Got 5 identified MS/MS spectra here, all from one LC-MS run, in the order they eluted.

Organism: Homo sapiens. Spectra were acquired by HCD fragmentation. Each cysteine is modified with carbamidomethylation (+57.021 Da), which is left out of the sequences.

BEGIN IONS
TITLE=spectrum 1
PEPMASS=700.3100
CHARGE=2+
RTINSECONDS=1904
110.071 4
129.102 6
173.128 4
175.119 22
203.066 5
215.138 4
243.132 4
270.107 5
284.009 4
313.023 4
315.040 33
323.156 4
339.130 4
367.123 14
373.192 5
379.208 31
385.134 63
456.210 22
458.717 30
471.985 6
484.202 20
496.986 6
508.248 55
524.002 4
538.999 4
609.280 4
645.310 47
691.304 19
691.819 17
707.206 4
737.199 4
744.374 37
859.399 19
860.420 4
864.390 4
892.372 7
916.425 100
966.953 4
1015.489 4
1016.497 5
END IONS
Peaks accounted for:
  175.12 y1
  379.21 y3
  508.25 y4
  645.31 y5
  744.37 y6
  859.40 y7
  916.43 y8
  458.72 y8^2
  1015.49 y9
  609.28 y11^2
  270.11 b3
  385.13 b4
  484.20 b5
  892.37 b9
  367.12 b4-18
  456.21 a5
  691.30 p-18^2
  203.07 int(SD)
  110.07 H immonium
  1016.50 y9+i
ID: (pyro)-QASDVGDVHEGFR (high)
Molecular formula: C59H86N18O22; Matched intensity: 80%; Order not fixed by the main ion series: Q1-A2, G11-F12

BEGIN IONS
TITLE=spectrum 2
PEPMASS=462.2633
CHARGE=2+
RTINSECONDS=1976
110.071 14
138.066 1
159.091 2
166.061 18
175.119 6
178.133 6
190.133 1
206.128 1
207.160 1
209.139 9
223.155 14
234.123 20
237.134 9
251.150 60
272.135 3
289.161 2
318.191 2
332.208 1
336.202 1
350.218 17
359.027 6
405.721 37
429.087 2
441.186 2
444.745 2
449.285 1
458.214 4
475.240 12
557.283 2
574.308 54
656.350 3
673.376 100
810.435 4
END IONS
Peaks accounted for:
  175.12 y1
  289.16 y2
  475.24 y3
  574.31 y4
  673.38 y5
  810.44 y6
  405.72 y6^2
  251.15 b2
  350.22 b3
  449.29 b4
  272.14 y2-17
  458.21 y3-17
  557.28 y4-17
  656.35 y5-17
  332.21 b3-18
  223.16 a2
  209.14 int(HV-28)
  237.13 int(HV)
  336.20 int(HVV)
  110.07 H immonium
  159.09 W immonium
ID: LHVVWNR (very high)
Molecular formula: C43H66N14O9; Matched intensity: 85%; Order not fixed by the main ion series: none

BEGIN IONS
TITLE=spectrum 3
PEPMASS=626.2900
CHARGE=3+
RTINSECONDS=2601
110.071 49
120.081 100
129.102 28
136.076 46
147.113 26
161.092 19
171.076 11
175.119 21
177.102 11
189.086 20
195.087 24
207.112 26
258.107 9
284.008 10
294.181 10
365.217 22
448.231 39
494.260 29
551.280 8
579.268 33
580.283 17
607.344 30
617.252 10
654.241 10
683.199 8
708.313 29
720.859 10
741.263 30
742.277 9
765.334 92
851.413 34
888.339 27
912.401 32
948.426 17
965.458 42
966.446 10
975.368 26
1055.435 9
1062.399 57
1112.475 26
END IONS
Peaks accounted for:
  147.11 y1
  294.18 y2
  365.22 y3
  494.26 y4
  607.34 y5
  851.41 y7
  965.46 y8
  448.23 b3
  579.27 b4
  708.31 b5
  765.33 b6
  912.40 b7
  129.10 y1-18
  948.43 y8-17
  120.08 F immonium
  136.08 Y immonium
ID: RQYMEGFNDELEAFK (very high)
Molecular formula: C83H121N21O27S; Matched intensity: 57%; Order not fixed by the main ion series: R1-Y3, D9-E10

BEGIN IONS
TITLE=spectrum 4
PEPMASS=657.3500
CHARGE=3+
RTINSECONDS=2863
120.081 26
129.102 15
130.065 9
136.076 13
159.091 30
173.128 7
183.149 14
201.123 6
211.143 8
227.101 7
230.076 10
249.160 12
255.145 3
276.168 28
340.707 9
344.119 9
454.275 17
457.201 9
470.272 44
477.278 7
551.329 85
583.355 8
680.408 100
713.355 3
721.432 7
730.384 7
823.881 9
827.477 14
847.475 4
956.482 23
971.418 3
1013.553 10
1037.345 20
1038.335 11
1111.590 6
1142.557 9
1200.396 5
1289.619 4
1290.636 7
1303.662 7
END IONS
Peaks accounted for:
  470.27 y4
  583.36 y5
  680.41 y6
  340.71 y6^2
  827.48 y7
  1013.55 y8
  730.38 b6
  956.48 b8
  1142.56 b9
  1289.62 b10
  255.15 y2-17
  713.36 b6-17
  183.15 int(LP-28)
  211.14 int(LP)
  227.10 int(PE)
  120.08 F immonium
  136.08 Y immonium
  159.09 W immonium
ID: KLPNYNPEWFPLPTPR as its M+1 isotope (high)
Molecular formula: C95H137N23O23; Matched intensity: 53%; Order not fixed by the main ion series: K1-N6, P7-E8, P13-R16

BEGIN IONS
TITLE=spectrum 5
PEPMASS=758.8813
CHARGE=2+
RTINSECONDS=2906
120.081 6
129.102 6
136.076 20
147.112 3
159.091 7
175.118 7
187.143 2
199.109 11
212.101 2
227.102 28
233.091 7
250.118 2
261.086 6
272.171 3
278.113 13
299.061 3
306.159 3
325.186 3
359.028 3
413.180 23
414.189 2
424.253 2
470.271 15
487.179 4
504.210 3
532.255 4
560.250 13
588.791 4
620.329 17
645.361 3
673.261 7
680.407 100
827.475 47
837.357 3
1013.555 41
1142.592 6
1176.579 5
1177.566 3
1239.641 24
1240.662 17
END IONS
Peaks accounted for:
  175.12 y1
  272.17 y2
  470.27 y4
  680.41 y6
  827.48 y7
  1013.56 y8
  1142.59 y9
  1239.64 y10
  620.33 y10^2
  278.11 b2
  504.21 b4
  837.36 b6
  261.09 b2-17
  487.18 b4-17
  673.26 b5-17
  250.12 a2
  199.11 int(PT)
  212.10 int(NP)
  227.10 int(PE)
  413.18 int(PEW)
  560.25 int(PEWF)
  120.08 F immonium
  136.08 Y immonium
  159.09 W immonium
ID: YNPEWFPLPTPR (very high)
Molecular formula: C74H101N17O18; Matched intensity: 85%; Order not fixed by the main ion series: Y1-N2, P7-L8, P9-T10